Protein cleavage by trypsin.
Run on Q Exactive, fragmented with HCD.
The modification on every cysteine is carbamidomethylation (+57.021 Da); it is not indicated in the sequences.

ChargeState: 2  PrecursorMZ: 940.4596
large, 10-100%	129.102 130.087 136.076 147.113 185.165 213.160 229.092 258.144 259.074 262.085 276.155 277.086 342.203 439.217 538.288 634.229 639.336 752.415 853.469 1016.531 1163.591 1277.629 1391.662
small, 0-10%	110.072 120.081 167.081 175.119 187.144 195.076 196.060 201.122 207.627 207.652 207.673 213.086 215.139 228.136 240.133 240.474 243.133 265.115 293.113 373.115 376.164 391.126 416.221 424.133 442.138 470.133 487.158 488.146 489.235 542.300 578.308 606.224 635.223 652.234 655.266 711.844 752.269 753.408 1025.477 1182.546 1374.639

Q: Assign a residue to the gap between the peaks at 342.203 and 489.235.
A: The peaks are 147.032 apart, matching methionine (M) with oxidation with residue mass 147.035.

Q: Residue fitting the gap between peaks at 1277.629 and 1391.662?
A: They sit 114.033 apart, and that matches asparagine (N) (residue mass 114.043).

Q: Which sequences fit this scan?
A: {"VIEM[Oxidation]NNFYTLTVYEK": 0.99}

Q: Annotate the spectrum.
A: {"a2": 185.165, "y3": 439.217, "y5": 639.336, "b2": 213.160, "y8": 1016.531, "y7": 853.469, "y1": 147.113, "y4": 538.288, "y6": 752.415, "y9": 1163.591, "b3": 342.203, "y2": 276.155, "internal-EM[Oxidation]-H2O": 259.074, "y2-H2O": 258.144, "immonium Y": 136.076, "y1-H2O": 129.102, "y1-NH3": 130.087, "y11": 1391.662, "y10": 1277.629, "internal-EM[Oxidation]": 277.086, "internal-NN": 229.092, "internal-M[Oxidation]N": 262.085, "b4": 489.235, "immonium F": 120.081, "internal-TL": 215.139, "internal-YT": 265.115, "internal-IE": 243.133, "internal-EM[Oxidation]N-H2O": 373.115, "y11-NH3": 1374.639, "internal-EM[Oxidation]N": 391.126, "internal-TV": 201.122, "internal-YE": 293.113, "internal-TL-CO": 187.144}

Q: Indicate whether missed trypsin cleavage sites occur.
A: Missed cleavages: none.